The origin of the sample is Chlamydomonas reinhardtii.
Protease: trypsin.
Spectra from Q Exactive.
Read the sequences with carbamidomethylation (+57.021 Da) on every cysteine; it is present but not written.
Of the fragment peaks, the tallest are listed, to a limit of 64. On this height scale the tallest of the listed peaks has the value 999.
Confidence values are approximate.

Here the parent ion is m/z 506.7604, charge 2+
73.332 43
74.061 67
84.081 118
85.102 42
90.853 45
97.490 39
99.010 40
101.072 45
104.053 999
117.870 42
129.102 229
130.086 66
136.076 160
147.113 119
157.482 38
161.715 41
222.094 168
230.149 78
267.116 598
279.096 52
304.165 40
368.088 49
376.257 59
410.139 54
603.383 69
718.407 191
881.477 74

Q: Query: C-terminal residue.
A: K, that is, lysine.

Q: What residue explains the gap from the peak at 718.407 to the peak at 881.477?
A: The gap comes to 163.070. The residue that fits is tyrosine (Y), residue mass 163.063.

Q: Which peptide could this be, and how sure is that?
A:
- MYDVQTKK (99%)

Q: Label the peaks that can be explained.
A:
  104.053 imm. M
  267.116 a2
  129.102 y1-H2O
  718.407 y6
  136.076 imm. Y
  147.113 y1
  84.081 imm. K-NH3
  230.149 int(TK)
  881.477 y7
  603.383 y5
  74.061 imm. T
  130.086 y1-NH3
  376.257 y3
  410.139 b3
  279.096 int(YD)
  101.072 imm. Q

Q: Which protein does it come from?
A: Large ribosomal subunit protein uL23c (CHLRE_06g282500v5, A8J239), residues 107 to 114.

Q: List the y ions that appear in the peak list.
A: y1, y3, y5, y6 and y7.